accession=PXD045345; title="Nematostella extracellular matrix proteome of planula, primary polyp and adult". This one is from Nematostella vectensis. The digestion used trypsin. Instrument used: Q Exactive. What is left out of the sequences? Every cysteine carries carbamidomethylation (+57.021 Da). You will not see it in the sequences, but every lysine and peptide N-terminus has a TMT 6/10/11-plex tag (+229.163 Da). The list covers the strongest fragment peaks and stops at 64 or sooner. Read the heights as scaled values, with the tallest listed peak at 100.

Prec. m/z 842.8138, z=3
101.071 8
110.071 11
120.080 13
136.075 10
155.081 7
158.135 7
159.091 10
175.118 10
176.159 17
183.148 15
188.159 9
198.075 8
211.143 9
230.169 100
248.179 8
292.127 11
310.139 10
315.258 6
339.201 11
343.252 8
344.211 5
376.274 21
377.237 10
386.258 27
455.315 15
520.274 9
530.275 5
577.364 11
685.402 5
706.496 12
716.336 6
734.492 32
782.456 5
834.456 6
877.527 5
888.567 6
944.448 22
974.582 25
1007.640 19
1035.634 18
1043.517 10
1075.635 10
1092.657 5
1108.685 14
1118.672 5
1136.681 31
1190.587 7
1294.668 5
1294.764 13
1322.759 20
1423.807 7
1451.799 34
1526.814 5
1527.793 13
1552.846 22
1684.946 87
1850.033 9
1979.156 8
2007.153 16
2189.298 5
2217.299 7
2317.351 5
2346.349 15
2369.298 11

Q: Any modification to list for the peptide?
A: No reportable modification.

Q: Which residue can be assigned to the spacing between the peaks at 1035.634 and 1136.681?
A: The distance between the peaks is 101.047, which fits the residue mass of threonine (T), 101.048.

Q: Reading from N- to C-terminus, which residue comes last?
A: Tyrosine, symbol Y.

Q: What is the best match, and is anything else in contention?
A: FKPGFTWETPKPLQY
Conf.: near certain, 99%

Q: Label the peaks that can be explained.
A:
- 101.071: imm. Q
- 120.080: imm. F
- 136.075: imm. Y
- 159.091: imm. W
- 230.169: cleaved tag
- 292.127: y2-H2O
- 310.139: y2
- 339.201: internal PLQ
- 377.237: b1
- 520.274: y4
- 685.402: internal ETPK
- 706.496: a2
- 734.492: b2
- 877.527: y5
- 888.567: b4
- 974.582: y6
- 1007.640: a5
- 1035.634: b5
- 1075.635: y7
- 1108.685: a6
- 1118.672: b6-H2O
- 1136.681: b6
- 1294.764: a7
- 1322.759: b7
- 1423.807: a8
- 1451.799: b8
- 1552.846: b9
- 1979.156: a11
- 2007.153: b11
- 2189.298: a13
- 2217.299: b13

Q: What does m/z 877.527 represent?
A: m/z 877.527 is y5: the last 5 residues (KPLQY), charge 1+.